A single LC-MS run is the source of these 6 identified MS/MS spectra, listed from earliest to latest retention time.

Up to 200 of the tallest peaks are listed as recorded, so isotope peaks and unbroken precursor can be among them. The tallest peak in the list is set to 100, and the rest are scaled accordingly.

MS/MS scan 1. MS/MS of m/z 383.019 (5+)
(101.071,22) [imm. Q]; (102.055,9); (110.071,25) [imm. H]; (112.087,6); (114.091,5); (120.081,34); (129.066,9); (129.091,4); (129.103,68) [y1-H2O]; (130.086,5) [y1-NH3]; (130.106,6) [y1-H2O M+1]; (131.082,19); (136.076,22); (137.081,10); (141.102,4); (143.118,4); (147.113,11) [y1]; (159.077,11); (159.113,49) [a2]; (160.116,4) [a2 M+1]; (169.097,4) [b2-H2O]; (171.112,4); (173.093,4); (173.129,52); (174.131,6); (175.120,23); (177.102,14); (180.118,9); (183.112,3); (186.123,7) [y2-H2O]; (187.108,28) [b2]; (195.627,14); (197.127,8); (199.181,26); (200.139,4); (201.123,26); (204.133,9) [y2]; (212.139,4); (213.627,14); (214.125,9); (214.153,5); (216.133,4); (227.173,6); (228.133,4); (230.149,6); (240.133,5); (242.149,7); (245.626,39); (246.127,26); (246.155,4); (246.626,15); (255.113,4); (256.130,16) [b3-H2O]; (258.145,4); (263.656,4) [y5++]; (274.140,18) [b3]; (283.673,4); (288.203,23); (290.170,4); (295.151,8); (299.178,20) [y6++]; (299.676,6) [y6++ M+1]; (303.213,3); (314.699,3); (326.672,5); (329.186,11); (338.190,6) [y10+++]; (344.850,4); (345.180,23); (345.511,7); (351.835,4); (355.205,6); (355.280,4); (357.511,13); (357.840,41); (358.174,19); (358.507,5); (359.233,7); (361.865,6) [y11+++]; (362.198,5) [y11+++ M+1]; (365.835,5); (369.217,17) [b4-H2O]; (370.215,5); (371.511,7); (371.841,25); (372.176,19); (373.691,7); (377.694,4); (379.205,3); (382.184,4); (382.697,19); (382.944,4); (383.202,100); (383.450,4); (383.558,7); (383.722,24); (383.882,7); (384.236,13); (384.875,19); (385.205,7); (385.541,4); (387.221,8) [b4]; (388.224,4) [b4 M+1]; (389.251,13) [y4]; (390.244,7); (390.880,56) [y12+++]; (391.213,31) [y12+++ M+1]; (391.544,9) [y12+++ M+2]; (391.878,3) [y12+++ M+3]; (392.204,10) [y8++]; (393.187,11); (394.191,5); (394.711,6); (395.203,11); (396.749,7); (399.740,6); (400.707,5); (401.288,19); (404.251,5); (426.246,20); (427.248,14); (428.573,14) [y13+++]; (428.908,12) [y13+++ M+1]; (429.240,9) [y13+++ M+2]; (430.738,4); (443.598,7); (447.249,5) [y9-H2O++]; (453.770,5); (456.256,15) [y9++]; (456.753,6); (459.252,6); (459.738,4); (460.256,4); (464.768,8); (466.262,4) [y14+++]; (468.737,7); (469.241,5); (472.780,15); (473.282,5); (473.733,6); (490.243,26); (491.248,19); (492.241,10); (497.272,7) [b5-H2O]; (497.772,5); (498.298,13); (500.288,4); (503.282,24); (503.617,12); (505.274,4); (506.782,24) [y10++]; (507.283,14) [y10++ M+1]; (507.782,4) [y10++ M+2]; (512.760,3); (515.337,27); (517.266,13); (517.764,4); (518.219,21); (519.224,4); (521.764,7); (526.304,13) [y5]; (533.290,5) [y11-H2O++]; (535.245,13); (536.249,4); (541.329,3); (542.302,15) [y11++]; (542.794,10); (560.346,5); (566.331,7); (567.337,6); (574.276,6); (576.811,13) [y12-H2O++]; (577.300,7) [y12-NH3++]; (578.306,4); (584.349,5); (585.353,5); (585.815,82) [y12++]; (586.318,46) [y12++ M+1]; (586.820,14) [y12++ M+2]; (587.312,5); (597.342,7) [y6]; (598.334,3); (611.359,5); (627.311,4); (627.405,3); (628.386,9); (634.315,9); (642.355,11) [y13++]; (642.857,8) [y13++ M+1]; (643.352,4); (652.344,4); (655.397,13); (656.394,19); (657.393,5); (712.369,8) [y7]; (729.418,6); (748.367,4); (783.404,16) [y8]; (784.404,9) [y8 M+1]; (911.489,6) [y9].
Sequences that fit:
#1 SVSLQLISATKADAHGKGK	99%
Theoretical neutral mass: 1910.0585 Da; Cleavages seen: 16 of 18
Another precursor seems to contribute: GGLRVTAPAM[+15.9949]R, charge 3, m/z 382.21; its peaks: y1 = 175.120 | b3 = 228.133 | b4 = 384.236 | y4 = 490.243 | b6 = 584.349

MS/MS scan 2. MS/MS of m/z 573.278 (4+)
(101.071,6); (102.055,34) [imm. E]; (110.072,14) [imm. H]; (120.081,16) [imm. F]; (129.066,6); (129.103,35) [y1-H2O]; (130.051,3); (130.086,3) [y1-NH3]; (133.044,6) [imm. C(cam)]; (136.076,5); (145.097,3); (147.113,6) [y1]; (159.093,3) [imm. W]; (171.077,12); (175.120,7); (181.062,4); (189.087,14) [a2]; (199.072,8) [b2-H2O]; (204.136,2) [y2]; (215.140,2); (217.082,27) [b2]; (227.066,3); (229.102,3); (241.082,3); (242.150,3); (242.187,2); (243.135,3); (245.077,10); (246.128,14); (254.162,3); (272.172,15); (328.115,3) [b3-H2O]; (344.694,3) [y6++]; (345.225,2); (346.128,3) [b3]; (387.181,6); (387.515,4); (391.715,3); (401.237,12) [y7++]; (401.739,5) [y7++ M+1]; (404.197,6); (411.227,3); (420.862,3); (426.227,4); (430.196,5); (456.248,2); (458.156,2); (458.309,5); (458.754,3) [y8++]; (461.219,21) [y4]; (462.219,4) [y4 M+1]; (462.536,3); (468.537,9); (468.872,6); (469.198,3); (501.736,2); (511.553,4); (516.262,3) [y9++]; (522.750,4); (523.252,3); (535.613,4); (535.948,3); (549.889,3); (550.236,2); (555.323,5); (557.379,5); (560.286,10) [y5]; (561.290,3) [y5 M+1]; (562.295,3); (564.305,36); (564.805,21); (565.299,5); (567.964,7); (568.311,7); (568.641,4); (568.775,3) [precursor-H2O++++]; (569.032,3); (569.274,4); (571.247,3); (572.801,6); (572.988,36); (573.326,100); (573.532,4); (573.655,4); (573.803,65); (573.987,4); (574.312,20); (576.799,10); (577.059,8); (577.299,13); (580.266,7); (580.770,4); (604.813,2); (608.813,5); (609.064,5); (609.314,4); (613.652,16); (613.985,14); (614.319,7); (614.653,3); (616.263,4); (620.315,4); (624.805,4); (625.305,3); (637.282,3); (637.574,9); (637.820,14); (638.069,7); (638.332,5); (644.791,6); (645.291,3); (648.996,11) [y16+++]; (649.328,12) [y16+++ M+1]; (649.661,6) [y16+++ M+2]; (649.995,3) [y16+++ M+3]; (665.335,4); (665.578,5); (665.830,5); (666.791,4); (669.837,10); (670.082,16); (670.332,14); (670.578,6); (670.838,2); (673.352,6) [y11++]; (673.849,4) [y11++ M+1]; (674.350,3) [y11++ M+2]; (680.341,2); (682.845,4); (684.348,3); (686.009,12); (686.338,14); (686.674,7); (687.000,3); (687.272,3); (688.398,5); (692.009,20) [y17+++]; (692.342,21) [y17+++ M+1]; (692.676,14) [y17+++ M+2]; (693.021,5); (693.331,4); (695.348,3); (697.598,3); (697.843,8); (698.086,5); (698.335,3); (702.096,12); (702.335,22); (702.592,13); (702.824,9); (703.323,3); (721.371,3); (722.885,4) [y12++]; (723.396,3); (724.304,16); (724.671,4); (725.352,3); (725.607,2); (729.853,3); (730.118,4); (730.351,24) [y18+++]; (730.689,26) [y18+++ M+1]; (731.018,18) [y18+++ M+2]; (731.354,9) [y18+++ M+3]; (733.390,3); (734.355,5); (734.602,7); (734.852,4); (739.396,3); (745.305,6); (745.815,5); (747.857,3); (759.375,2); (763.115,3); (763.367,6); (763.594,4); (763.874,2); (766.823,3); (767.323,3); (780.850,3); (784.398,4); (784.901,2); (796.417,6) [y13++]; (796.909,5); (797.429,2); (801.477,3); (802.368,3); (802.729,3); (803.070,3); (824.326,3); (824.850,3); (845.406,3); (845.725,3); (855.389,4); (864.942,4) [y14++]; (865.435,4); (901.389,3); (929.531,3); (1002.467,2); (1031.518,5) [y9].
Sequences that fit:
#1 TDESEHFVWKDDIKVPC[+57.0215]GK	99%
Theoretical neutral mass: 2289.0736 Da; Cleavages seen: 15 of 18

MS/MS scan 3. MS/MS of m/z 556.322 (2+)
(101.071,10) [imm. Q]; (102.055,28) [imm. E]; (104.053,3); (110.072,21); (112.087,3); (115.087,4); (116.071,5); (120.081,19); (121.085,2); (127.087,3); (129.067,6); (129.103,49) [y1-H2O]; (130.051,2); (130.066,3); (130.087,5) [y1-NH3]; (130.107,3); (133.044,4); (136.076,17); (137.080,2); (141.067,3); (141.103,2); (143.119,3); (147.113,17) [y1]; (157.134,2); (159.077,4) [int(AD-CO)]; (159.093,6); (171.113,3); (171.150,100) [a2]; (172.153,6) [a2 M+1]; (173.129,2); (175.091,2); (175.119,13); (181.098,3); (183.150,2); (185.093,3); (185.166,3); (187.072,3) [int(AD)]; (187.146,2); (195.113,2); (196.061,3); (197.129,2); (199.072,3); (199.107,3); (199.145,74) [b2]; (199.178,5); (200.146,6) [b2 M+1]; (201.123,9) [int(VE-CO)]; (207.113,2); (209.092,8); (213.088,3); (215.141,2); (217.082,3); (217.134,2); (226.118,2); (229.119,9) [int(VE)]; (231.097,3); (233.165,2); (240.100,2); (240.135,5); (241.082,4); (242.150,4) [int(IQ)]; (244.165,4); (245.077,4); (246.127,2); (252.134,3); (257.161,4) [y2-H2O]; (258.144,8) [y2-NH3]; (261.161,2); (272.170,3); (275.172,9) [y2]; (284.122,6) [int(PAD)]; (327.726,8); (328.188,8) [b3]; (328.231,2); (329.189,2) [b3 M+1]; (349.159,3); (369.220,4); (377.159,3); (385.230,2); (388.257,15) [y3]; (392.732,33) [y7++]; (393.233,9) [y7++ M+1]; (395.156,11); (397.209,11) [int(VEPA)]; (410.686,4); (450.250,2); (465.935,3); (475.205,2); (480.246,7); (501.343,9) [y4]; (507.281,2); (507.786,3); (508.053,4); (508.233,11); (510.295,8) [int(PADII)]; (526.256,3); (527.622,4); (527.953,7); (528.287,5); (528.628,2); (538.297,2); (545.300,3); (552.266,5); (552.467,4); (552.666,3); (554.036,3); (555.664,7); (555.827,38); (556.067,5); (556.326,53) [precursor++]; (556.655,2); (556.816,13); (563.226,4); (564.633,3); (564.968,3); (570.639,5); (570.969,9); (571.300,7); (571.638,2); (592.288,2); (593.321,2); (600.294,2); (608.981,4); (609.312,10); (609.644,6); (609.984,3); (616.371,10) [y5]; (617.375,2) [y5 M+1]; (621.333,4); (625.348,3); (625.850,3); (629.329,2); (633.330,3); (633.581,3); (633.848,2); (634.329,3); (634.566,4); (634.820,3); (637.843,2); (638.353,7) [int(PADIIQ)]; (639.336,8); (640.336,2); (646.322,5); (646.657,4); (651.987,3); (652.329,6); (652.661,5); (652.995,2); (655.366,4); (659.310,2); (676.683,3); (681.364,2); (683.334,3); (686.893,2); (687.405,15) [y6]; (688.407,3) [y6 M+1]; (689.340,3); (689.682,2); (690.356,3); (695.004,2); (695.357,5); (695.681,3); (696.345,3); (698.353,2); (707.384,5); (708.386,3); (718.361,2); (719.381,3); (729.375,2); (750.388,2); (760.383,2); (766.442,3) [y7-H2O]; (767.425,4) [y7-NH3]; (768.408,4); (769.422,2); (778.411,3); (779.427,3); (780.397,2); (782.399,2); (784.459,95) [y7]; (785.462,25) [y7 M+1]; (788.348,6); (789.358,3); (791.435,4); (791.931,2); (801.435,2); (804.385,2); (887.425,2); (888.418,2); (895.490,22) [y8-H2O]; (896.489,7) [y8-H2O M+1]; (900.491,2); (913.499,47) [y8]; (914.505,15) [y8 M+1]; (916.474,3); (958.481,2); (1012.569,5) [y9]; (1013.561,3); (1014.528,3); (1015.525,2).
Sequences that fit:
#1 VVEPADIIQK	99%
Theoretical neutral mass: 1110.6285 Da; Cleavages seen: 9 of 9

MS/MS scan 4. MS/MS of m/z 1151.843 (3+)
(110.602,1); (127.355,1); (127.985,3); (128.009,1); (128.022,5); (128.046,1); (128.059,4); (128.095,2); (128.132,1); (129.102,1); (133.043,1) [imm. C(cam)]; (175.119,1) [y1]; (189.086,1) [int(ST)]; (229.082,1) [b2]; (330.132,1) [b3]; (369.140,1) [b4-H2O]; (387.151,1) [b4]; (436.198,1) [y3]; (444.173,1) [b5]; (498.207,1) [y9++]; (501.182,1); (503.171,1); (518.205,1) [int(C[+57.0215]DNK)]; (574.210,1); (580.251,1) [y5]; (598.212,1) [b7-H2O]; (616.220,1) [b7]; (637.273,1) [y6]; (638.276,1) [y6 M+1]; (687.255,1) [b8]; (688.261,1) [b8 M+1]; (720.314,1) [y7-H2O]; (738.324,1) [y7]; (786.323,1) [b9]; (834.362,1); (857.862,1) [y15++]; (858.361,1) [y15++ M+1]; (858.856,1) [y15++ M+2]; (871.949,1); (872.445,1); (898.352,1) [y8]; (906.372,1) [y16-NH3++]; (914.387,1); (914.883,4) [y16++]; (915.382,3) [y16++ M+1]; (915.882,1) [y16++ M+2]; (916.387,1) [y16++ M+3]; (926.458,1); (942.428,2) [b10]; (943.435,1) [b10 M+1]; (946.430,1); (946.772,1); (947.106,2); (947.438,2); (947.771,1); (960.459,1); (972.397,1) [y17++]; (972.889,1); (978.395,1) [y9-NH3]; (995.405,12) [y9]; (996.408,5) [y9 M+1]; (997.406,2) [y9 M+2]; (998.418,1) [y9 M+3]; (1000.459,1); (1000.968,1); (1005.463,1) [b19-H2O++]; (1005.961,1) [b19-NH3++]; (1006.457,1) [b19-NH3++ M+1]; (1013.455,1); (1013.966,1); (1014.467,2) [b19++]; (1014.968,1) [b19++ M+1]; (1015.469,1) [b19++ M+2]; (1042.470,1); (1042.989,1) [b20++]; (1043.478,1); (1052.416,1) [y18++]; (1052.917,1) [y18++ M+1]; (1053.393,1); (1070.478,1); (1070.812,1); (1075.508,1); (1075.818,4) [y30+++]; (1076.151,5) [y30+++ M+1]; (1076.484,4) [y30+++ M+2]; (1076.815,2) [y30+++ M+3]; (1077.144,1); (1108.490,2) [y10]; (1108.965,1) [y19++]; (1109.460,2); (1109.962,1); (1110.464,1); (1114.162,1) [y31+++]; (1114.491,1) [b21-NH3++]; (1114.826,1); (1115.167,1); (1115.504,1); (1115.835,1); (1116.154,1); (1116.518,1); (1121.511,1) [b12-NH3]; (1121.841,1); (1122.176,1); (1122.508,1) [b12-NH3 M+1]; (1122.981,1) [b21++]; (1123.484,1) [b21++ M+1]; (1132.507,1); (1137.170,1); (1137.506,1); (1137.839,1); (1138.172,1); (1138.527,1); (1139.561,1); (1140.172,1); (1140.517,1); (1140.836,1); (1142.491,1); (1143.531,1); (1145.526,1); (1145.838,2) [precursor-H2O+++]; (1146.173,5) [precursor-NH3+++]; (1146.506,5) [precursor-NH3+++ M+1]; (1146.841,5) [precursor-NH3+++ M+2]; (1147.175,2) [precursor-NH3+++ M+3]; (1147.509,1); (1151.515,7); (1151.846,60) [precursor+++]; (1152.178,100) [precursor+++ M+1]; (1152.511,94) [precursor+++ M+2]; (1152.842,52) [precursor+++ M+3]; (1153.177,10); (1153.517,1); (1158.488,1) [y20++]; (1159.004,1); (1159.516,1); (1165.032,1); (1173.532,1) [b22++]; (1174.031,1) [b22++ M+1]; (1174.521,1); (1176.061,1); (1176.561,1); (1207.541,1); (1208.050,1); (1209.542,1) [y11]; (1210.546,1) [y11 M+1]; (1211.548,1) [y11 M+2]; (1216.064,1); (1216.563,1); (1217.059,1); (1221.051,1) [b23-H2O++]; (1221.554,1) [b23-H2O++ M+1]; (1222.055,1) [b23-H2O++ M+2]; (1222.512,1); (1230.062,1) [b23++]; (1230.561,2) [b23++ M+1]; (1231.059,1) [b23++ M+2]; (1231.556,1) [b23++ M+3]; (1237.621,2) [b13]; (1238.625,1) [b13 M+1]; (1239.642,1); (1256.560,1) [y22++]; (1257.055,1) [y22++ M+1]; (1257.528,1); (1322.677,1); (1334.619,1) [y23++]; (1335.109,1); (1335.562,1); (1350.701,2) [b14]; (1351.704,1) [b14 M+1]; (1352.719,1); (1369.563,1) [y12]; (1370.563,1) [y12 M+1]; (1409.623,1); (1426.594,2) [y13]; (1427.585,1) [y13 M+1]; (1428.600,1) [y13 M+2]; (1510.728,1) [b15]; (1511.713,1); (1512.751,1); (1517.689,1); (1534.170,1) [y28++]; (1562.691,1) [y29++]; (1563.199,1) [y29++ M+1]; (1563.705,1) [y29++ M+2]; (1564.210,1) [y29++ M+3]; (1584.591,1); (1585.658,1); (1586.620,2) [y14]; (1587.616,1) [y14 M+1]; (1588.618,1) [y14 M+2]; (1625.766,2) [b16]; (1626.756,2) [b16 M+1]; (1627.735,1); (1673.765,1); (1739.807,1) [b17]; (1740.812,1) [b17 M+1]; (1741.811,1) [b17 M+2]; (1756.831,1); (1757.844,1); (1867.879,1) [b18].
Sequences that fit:
#1 [+42.0106]-ADTGGGDAVRPVVIC[+57.0215]DNKC[+57.0215]GC[+57.0215]TLPC[+57.0215]TGGSTC[+57.0215]R	99%
Theoretical neutral mass: 3452.5000 Da; Cleavages seen: 27 of 31

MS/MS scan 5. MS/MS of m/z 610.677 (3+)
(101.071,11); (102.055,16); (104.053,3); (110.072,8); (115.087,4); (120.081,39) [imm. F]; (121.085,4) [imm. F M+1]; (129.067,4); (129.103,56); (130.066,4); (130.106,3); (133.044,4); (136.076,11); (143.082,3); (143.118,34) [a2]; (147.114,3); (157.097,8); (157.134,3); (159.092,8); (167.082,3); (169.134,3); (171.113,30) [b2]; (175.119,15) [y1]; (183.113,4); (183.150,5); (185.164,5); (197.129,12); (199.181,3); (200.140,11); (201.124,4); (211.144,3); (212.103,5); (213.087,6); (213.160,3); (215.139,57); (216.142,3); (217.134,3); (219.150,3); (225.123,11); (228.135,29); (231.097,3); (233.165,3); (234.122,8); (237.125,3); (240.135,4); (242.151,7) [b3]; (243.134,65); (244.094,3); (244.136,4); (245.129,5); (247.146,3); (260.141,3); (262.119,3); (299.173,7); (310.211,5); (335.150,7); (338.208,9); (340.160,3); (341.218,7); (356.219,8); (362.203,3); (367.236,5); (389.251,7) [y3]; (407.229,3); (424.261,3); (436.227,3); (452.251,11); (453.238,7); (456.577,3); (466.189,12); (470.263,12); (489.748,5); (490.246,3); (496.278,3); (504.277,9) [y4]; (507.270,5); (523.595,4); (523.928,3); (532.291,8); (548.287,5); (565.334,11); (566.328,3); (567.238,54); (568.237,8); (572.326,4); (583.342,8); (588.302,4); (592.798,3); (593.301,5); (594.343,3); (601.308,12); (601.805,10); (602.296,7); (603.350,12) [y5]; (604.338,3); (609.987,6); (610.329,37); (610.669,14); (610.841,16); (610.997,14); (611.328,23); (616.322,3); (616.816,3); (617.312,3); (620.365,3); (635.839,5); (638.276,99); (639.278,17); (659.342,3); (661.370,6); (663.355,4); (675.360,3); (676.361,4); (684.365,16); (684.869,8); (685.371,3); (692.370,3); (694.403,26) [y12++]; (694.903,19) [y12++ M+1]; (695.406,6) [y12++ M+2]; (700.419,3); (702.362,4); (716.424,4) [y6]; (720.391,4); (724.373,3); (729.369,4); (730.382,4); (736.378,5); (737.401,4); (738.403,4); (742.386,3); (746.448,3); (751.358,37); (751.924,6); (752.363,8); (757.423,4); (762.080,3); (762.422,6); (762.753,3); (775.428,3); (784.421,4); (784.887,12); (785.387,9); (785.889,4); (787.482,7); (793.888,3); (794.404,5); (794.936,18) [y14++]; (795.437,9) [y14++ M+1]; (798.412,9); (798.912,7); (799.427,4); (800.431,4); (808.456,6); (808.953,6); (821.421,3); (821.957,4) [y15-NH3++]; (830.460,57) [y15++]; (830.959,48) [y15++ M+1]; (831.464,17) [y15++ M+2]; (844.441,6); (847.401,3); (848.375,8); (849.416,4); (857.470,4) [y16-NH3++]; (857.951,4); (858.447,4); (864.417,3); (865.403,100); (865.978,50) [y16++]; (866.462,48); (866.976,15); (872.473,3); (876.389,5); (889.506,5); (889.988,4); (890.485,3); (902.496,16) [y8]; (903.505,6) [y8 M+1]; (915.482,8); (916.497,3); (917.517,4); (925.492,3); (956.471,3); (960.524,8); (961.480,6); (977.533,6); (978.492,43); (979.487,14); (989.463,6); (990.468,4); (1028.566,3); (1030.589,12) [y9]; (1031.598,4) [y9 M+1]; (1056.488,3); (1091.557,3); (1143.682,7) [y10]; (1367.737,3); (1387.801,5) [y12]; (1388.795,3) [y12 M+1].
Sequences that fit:
#1 VAASNPFLKDALVDTLR	99%
Theoretical neutral mass: 1829.0047 Da; Cleavages seen: 12 of 16
Another precursor seems to contribute: ELINLATMC[+57.0215]R, charge 2, m/z 610.81; its peaks: b2 = 243.134 | y2 = 335.150 | b3 = 356.219 | y3 = 466.189 | b4 = 470.263 | y4 = 567.238 | y5 = 638.276 | y6 = 751.358 | y7 = 865.403 | y8 = 978.492

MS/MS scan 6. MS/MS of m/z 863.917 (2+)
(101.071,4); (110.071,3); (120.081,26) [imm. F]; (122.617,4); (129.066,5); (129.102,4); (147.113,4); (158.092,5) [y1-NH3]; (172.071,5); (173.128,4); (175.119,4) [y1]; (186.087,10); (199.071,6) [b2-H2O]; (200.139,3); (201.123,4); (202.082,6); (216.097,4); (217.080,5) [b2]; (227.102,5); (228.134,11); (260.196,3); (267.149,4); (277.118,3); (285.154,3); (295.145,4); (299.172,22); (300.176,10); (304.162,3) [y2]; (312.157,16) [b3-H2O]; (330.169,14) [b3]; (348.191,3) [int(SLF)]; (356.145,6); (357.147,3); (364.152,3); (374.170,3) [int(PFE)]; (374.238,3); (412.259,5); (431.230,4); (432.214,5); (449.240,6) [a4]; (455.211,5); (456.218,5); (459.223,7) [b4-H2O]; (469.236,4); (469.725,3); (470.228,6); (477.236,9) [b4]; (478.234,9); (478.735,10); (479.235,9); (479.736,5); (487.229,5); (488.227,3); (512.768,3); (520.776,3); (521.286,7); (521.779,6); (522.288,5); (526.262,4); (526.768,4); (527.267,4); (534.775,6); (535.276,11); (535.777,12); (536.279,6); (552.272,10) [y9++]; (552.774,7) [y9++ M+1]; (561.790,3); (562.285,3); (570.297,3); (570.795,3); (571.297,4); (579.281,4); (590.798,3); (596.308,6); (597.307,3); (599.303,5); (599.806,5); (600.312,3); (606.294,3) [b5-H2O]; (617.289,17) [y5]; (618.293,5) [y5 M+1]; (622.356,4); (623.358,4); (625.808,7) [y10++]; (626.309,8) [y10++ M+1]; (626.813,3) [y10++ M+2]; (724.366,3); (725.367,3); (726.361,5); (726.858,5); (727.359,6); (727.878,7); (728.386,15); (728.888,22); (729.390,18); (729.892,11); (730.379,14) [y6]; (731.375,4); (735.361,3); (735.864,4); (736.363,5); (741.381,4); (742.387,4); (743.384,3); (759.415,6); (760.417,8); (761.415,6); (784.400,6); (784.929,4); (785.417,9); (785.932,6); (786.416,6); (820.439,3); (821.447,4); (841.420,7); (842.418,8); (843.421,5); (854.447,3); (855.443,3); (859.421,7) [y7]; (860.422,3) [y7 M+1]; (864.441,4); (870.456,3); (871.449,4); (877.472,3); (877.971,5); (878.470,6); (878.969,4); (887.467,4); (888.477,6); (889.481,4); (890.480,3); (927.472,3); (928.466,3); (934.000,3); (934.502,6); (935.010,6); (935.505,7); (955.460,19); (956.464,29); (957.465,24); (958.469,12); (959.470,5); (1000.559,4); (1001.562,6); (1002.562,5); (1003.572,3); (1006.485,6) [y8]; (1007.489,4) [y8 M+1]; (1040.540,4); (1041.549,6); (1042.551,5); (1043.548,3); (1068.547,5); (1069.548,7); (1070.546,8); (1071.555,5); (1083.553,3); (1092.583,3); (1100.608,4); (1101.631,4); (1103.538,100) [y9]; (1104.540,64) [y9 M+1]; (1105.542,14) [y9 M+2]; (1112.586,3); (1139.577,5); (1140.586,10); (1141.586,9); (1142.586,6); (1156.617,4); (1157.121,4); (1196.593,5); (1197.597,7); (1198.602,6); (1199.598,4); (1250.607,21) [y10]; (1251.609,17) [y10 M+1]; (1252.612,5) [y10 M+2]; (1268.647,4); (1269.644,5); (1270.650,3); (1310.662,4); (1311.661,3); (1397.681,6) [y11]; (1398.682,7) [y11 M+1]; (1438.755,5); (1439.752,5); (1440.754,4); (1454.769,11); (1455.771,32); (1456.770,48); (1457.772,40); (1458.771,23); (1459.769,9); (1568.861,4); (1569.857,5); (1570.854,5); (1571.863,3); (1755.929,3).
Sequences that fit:
#1 ESLFFPFELPSEER	99%
Theoretical neutral mass: 1725.8250 Da; Cleavages seen: 10 of 13
Another precursor seems to contribute: TNDRPSIGNLAGANSLLNALPEEVIQHTFNLK, charge 4, m/z 862.46; its peaks: y1 = 147.113 | b2 = 216.097 | y2 = 260.196 | y3 = 374.238 | b4 = 487.229 | y5 = 622.356 | y6 = 759.415 | b7 = 784.400 | b8 = 841.420 | b9 = 955.460 | y8 = 1000.559 | b10 = 1068.547 | b11 = 1139.577 | y12 = 1454.769

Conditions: Experimental condition: material: tempeh; extract: SDS lysate, S-Trap tryptic peptides. Proteins were proteolysed with trypsin. Which instrument and fragmentation? Orbitrap Exploris 480 and HCD.